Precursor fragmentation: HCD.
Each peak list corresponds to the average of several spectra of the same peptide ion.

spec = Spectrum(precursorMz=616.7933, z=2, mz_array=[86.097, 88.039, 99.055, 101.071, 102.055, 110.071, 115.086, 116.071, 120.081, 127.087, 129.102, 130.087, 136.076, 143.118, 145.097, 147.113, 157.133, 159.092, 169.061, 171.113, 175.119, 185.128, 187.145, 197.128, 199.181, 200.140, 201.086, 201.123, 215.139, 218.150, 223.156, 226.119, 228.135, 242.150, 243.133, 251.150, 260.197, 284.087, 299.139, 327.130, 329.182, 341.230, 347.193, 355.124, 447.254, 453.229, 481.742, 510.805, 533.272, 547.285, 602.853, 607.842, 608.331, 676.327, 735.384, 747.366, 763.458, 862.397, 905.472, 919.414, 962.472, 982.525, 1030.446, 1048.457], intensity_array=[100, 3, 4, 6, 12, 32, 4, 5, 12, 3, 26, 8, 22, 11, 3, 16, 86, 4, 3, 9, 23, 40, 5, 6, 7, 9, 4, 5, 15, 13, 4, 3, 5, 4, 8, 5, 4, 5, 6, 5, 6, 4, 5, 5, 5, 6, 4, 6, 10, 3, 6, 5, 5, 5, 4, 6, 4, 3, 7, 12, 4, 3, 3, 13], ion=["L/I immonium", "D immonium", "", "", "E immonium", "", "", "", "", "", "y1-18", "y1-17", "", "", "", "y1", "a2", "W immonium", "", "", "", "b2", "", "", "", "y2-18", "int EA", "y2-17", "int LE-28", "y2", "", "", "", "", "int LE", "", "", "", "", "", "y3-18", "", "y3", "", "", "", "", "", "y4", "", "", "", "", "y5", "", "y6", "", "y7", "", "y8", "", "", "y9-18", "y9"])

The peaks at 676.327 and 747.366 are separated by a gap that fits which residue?
The match is alanine (A): gap 71.039, residue mass 71.037.

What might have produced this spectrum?
1) ALEGDAE[+14.0157]WEAK (almost certain, 99%)

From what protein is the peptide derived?
Elongation factor Tu 2 (tufB, P0CE48), residues 178 to 188; number of other genes with the same peptide: 1.

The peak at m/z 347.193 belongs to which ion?
The signal at m/z 347.193 is annotated y3: the last 3 residues (EAK), charge 1+.